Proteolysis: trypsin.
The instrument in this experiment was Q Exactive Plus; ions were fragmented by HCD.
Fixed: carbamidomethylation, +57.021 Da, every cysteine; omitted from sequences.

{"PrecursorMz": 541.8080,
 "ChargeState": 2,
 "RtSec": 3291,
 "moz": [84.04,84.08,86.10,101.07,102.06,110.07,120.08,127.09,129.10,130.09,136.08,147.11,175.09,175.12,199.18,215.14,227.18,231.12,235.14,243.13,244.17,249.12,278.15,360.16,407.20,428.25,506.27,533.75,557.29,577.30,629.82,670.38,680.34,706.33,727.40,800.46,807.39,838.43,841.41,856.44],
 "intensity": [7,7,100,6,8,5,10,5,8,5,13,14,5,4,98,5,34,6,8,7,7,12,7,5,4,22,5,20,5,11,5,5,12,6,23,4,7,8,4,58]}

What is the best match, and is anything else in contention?
LIEGIEPSPK
Certainty: very high

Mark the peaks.
immonium E-H2O 84.04
immonium K-NH3 84.08
immonium L/I 86.10
immonium E 102.06
y1-H2O 129.10
y1-NH3 130.09
y1 147.11
a2 199.18
int(IE-CO) 215.14
b2 227.18
int(IE) 243.13
y2 244.17
y4 428.25
y5 557.29
y6 670.38
y7 727.40
y8-H2O 838.43
y8 856.44
Another precursor seems to contribute: EFTEAVEMK [z=2] - y2 278.15, y3 407.20, y4 506.27, y5 577.30, y7 807.39